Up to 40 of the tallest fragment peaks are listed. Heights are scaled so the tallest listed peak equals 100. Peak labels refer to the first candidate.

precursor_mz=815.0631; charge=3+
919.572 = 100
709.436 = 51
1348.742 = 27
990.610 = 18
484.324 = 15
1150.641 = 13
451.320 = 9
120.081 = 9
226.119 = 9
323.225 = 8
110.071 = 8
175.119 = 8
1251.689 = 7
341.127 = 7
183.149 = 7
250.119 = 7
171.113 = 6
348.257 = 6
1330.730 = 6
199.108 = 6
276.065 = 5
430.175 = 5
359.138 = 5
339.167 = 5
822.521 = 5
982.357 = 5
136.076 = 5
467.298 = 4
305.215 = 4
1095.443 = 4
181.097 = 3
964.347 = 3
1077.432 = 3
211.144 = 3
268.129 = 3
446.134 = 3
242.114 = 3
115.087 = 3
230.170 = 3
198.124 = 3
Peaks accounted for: [(120.081, "imm F"), (171.113, "int GL"), (175.119, "y1"), (181.097, "int PT-H2O"), (183.149, "int LP-CO"), (198.124, "int PQ-CO"), (199.108, "int PT"), (211.144, "int LP"), (226.119, "int PQ"), (276.065, "b2"), (341.127, "int PTC(+57.02)-H2O"), (359.138, "int PTC(+57.02)"), (430.175, "int PTC(+57.02)A"), (446.134, "b4-H2O"), (467.298, "y4-NH3"), (484.324, "y4"), (709.436, "y6"), (822.521, "y7"), (919.572, "y8"), (964.347, "b10-H2O"), (982.357, "b10"), (990.610, "y9"), (1077.432, "b11-H2O"), (1095.443, "b11"), (1150.641, "y10"), (1251.689, "y11"), (1330.730, "y12-H2O"), (1348.742, "y12")]
Peptide call: C(+57.02)DSTAFGADGLPTC(+57.02)APLPQPVLR
Est. probability: 99%
Other candidates: none
Modifications: carbamidomethylation on C1 and carbamidomethylation on C14
Chemical formula: C105H167N29O34S2
Calculated monoisotopic mass: 2442.1672 Da
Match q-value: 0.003
Taxon: Rattus norvegicus
Precursor neutral mass: 2442.167 Da
Residues whose order the peaks leave open: C1-D2, S3-G10, P18-Q19, P20-L22

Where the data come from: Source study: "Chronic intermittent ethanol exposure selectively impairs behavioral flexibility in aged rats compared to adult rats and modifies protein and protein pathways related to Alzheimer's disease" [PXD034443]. The sample was prepared from Rattus norvegicus. Experimental condition: material: hippocampus; time: aged (70 weeks old at start); tmt mix: ethanol gavage and water gavage rats; fraction: 16. The peptides come from proteins digested with trypsin. What were the spectra measured on? Q Exactive HF.